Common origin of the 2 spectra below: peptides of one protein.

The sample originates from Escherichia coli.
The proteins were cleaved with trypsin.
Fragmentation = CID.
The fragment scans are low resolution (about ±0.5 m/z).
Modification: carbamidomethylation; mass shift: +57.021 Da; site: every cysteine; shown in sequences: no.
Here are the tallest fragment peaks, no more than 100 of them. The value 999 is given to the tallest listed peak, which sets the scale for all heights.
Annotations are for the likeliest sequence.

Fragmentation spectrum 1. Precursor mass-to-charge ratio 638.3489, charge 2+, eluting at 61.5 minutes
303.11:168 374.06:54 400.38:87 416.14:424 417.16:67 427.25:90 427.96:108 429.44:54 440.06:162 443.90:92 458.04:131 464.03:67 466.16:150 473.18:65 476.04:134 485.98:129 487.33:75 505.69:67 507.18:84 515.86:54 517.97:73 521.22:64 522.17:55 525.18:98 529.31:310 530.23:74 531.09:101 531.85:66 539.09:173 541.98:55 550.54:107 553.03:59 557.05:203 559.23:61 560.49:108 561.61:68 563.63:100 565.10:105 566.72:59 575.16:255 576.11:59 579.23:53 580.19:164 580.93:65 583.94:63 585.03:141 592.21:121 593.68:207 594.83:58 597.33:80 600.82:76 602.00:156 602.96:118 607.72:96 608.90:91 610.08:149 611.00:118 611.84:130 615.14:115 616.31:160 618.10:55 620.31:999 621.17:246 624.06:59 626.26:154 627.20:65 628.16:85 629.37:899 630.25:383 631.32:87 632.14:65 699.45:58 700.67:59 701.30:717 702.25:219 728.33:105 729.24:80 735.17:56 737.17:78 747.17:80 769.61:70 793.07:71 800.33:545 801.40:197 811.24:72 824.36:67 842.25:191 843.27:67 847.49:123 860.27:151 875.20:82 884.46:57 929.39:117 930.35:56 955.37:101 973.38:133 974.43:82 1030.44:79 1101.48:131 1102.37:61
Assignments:
y2	303.11
y3	416.14
y4	529.31
y6	701.30
y7	800.33
y8	929.39
y9	1030.44
y10 2+	559.23
b5	476.04
b6	575.16
b8	747.17
b9	860.27
b10	973.38
b11	1101.48
b5-H2O	458.04
b6-H2O	557.05
b7-H2O	628.16
b9-H2O	842.25
b10-H2O	955.37
precursor-H2O 2+	629.37
y3 iso1	417.16
y4 iso1	530.23
b6 iso1	576.11
y6 iso1	702.25
y7 iso1	801.40
b9-H2O iso1	843.27
y8 iso1	930.35
b10 iso1	974.43
b11 iso1	1102.37
Likeliest peptide: TGSTEVATLLQR
Match probability: 99%

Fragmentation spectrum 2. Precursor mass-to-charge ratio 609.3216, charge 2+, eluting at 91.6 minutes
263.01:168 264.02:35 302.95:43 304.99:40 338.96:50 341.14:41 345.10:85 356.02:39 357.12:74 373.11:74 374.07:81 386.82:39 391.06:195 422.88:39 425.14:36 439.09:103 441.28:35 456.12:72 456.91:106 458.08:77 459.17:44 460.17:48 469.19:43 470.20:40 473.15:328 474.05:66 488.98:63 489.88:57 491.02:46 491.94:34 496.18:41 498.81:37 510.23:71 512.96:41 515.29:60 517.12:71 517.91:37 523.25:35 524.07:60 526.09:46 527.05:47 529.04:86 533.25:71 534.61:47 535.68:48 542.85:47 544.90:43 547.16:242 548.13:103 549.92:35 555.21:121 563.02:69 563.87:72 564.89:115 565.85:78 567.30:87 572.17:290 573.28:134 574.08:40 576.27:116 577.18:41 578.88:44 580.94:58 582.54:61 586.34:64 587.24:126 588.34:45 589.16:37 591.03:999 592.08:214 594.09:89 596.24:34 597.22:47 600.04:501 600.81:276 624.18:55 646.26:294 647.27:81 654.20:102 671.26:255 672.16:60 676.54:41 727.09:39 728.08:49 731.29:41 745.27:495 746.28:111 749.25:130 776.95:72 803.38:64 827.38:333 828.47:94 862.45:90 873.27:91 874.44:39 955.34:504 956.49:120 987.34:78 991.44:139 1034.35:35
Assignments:
y2	263.01
y3	391.06
y5	547.16
y6	646.26
y7	745.27
y9	873.27
b3	345.10
b5	473.15
b6	572.17
b7	671.26
b9	827.38
b10	955.34
y3-H2O	373.11
b5-NH3	456.12
b6-NH3	555.21
b7-NH3	654.20
b11-H2O	1034.35
a4 or y3-NH3	374.07
precursor-H2O 2+	600.04
b5 iso1	474.05
y5 iso1	548.13
b6 iso1	573.28
y6 iso1	647.27
b7 iso1	672.16
y7 iso1	746.28
b9 iso1	828.47
y9 iso1	874.44
b10 iso1	956.49
Likeliest peptide: NMVGAVVGVQPF
Match probability: 99%

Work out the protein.
Bifunctional protein PutA (putA, P09546).

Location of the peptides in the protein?
TGSTEVATLLQR (854-865), NMVGAVVGVQPF (1077-1088).

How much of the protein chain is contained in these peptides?
Coverage 2% (24/1320 residues).